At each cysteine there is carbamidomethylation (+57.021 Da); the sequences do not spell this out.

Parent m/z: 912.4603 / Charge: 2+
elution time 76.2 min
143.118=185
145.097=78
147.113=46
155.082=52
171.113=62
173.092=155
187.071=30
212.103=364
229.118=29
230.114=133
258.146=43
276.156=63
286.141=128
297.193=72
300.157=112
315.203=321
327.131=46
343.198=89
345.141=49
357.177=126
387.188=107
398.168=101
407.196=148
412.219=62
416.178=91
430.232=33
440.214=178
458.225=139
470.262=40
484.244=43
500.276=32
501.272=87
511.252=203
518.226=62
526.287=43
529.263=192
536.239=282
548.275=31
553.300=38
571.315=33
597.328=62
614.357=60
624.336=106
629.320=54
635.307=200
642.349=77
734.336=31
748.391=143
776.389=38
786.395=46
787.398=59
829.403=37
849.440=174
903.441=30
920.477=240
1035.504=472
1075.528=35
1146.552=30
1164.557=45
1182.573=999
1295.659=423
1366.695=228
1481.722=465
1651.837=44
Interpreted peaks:
143.118  int(GI-CO)
145.097  a(2)
147.113  y(1)
155.082  b(2)-H2O
171.113  int(GI)
173.092  b(2)
187.071  int(DA)
212.103  b(3)-H2O
229.118  int(ID)
230.114  b(3)
258.146  y(2)-H2O
276.156  y(2)
286.141  int(GID)
300.157  int(IDA)
315.203  a(4)
343.198  b(4)
357.177  int(GIDA)
387.188  int(TGID)
407.196  y(3)
430.232  a(5)
440.214  b(5)-H2O
458.225  b(5)
501.272  a(6)
511.252  b(6)-H2O
518.226  y(4)-H2O
529.263  b(6)
536.239  y(4)
614.357  a(7)
624.336  b(7)-H2O
635.307  y(5)
642.349  b(7)
748.391  y(6)
849.440  y(7)
920.477  y(8)
1035.504  y(9)
1164.557  y(10)-H2O
1182.573  y(10)
1295.659  y(11)
1366.695  y(12)
1481.722  y(13)
1651.837  y(15)
Best match: ATGIDALFDATLVEMEK
Certainty: very high, 99%
Other possibilities: none
Modified residues: none | Elemental formula: C80H130N18O28S | Theoretical neutral mass: 1822.9023 Da | Error: +2.1 ppm | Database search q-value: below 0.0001 | Taxon: Photorhabdus laumondii | Neutral mass: 1822.906 Da | Order taken from the database: A1-T2

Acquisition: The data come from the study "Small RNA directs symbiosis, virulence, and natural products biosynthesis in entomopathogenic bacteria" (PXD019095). The specimen is from Photorhabdus laumondii. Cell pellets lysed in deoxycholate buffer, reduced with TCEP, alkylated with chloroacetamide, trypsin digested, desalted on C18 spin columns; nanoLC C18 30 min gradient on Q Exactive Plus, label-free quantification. The peptides come from proteins digested with trypsin.